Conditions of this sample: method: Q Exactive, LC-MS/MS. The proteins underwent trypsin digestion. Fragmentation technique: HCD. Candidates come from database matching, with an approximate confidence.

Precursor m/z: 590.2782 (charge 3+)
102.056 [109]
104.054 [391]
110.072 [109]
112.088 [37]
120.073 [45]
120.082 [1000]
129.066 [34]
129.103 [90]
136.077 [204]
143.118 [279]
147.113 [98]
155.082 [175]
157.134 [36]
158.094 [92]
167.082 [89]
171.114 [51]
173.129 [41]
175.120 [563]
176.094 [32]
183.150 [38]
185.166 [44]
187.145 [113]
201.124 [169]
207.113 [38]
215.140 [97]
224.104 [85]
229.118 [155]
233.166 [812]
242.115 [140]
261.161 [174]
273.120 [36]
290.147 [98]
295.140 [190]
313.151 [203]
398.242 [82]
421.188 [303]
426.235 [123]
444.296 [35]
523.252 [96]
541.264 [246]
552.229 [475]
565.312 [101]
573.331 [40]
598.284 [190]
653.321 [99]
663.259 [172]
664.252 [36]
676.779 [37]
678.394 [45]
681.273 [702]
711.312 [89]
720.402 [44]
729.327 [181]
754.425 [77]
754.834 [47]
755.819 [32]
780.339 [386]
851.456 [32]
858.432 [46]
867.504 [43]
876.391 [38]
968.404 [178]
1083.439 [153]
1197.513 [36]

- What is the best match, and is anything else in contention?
  FIPGSALN(+0.98)GMVEMMDR
Reliability: 99%

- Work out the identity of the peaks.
  imm. E (102.06); imm. M (104.05); imm. R-NH3 (112.09); imm. F (120.08); int PG (155.08); y1-NH3 (158.09); y1 (175.12); int LN(+0.98)-CO (201.12); int PGS-H2O (224.10); int LN(+0.98) (229.12); a2 (233.17); int PGS (242.12); b2 (261.16); y2-NH3 (273.12); y2 (290.15); int PGSA (313.15); y3 (421.19); int PGSAL (426.24); int PGSALN(+0.98) (541.26); y4 (552.23); y5-H2O (663.26); y5-NH3 (664.25); y5 (681.27); y14 2+ (754.83); y6 (780.34); b9 (858.43); y8 (968.40); y9 (1083.44)

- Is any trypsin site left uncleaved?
  Zero.

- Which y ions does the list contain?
  y1, y2, y3, y4, y5, y6, y8, y9 and y14.

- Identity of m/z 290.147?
  The signal at m/z 290.147 corresponds to y2, namely the last 2 residues (DR), charge 1+.

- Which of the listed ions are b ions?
  b2 and b9.